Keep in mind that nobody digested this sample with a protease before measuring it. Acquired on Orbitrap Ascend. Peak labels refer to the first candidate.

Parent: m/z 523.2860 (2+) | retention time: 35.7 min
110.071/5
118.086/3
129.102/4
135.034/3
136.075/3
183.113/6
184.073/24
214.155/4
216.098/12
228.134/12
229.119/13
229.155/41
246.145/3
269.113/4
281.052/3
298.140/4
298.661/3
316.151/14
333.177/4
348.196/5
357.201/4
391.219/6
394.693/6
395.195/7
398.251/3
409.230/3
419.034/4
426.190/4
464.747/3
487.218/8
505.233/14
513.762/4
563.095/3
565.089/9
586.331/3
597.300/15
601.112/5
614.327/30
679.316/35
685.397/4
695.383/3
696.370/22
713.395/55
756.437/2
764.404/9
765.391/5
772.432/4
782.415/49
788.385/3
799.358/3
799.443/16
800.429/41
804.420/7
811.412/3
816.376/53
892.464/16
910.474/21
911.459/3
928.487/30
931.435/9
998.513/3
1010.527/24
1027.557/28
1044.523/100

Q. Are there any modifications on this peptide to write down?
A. No, none to report.

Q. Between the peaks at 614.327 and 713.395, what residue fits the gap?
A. The step is 99.068; valine (V) has residue mass 99.068 and matches it.

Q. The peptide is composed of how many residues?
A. Length: 9 residues.

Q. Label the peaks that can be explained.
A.
y1 118.086
y2 246.145
y3 333.177
y7 804.420
b3 398.251
b5 614.327
b6 713.395
b6^2 357.201
b7 800.429
b8 928.487
b8^2 464.747
y2-H2O 228.134
y2-NH3 229.119
y3-NH3 316.151
b5-NH3 597.300
b5-H2O^2 298.661
b6-H2O 695.383
b6-NH3 696.370
b6-H2O^2 348.196
b7-H2O 782.415
b8-H2O 910.474
b8-NH3 911.459
a2 214.155
a5 586.331
a6 685.397
a7 772.432

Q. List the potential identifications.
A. QIRSEVSQV
Confidence: confident